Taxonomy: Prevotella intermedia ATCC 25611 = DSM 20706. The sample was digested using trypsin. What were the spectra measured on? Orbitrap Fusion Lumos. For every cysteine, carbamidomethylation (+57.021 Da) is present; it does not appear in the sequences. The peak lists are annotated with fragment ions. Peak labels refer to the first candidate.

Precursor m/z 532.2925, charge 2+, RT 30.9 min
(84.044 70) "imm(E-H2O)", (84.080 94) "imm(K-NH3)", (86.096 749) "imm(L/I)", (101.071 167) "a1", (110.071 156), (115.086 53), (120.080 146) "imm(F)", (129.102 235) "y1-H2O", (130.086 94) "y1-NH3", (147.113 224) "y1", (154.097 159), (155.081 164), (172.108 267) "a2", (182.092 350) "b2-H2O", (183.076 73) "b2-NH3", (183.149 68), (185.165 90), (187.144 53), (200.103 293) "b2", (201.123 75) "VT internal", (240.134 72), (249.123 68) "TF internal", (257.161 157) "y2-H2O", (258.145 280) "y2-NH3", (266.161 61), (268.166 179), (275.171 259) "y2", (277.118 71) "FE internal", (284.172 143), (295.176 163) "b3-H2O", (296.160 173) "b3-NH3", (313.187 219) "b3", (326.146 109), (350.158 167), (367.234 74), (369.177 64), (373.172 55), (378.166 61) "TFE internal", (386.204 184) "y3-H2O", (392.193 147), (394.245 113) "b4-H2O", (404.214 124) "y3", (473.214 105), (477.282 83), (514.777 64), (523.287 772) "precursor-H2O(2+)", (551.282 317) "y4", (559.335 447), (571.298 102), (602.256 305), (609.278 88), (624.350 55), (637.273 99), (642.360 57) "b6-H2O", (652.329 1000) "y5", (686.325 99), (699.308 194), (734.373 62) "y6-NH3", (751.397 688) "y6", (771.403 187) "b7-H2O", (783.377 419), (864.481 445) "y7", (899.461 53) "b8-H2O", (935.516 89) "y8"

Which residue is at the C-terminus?
K, lysine.

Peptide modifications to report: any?
The answer is no.

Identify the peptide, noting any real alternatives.
QAIVTFEQK, very strong, 99%
Probable second peptide in the scan: STHFEPIPDTWHK [z=3] - y2 284.172, b3 326.146, b4 473.214, y4 571.298, b5 602.256, y5 686.325, b6 699.308, y6 783.377